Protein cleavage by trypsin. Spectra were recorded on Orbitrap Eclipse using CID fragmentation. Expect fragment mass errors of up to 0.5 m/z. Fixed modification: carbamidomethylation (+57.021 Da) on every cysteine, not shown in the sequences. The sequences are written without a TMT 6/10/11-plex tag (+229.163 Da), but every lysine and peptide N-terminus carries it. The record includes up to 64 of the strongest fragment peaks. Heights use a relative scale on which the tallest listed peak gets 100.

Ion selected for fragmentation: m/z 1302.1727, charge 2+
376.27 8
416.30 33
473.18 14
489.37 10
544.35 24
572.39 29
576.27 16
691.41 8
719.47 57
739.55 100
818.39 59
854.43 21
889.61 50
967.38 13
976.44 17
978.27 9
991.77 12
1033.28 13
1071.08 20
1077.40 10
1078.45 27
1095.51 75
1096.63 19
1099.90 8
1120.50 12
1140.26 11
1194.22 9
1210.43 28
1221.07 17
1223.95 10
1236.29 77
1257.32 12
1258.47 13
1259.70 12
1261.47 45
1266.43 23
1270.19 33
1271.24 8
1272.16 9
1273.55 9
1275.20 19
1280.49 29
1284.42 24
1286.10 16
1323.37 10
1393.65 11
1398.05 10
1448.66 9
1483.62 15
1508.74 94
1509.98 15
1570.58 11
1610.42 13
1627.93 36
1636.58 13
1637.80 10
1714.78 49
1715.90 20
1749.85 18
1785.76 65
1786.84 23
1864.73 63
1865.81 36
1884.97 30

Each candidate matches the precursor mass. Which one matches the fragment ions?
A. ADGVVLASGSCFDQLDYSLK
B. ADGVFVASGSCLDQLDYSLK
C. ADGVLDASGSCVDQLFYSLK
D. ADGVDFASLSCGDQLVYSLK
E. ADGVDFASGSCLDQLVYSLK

Answer: B
The b and y ion matches total 16 for A, 30 for B, 8 for C, 9 for D and 9 for E.

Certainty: confident
Identified fragments: 376.27 -> y1 | 489.37 -> y2 | 576.27 -> y3 | 739.55 -> y4 | 854.43 -> y5 | 967.38 -> y6 | 1095.51 -> y7 | 1210.43 -> y8 | 1483.62 -> y10 | 1570.58 -> y11 | 1627.93 -> y12 | 1714.78 -> y13 | 1785.76 -> y14 | 1884.97 -> y15 | 416.30 -> b2 | 473.18 -> b3 | 572.39 -> b4 | 719.47 -> b5 | 818.39 -> b6 | 889.61 -> b7 | 976.44 -> b8 | 1120.50 -> b10 | 1280.49 -> b11 | 1393.65 -> b12 | 1508.74 -> b13 | 1636.58 -> b14 | 1749.85 -> b15 | 1864.73 -> b16 | 544.35 -> a4 | 691.41 -> a5 | 1096.63 -> y7 13C | 1715.90 -> y13 13C | 1786.84 -> y14 13C | 1865.81 -> b16 13C